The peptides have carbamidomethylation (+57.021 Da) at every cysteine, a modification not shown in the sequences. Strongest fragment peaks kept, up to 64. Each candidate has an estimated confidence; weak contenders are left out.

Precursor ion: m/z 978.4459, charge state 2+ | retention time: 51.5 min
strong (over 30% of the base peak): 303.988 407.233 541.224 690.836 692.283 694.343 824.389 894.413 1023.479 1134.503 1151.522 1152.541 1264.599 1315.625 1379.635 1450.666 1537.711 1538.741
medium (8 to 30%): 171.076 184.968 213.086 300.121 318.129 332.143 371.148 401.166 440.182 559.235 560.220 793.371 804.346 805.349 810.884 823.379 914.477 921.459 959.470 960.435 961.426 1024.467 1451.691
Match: STETSADLQEAESAEM[+15.9949]LK
Posterior probability: 99%
Formula: C78H130N20O36S
Precursor mass error: +4.9 ppm
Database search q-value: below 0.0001
From protein: A-kinase anchoring protein 12 (AKAP12, A0A3Q1MSB2)
Protein's organism: Bos taurus
Measured neutral mass: 1954.877 Da
Order not shown by the fragments: S1-E3, S13-E15, M16-K18
Annotated peaks:
171.076  b2-H2O
300.121  b3-H2O
318.129  b3
332.143  internal TET
401.166  b4-H2O
407.233  y3
559.235  b6-H2O
692.283  b7
694.343  y6
805.349  b8
810.884  y15-H2O^2
823.379  y7
894.413  y8
959.470  y9-CH4SO
1023.479  y9
1134.503  y10-NH3
1151.522  y10
1264.599  y11
1379.635  y12
1450.666  y13
1537.711  y14

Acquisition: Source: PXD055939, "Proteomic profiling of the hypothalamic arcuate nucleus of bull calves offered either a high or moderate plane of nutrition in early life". Sample from Bos taurus. Enzymatic digestion was performed using trypsin. Precursors were fragmented using HCD; instrument: Q Exactive HF.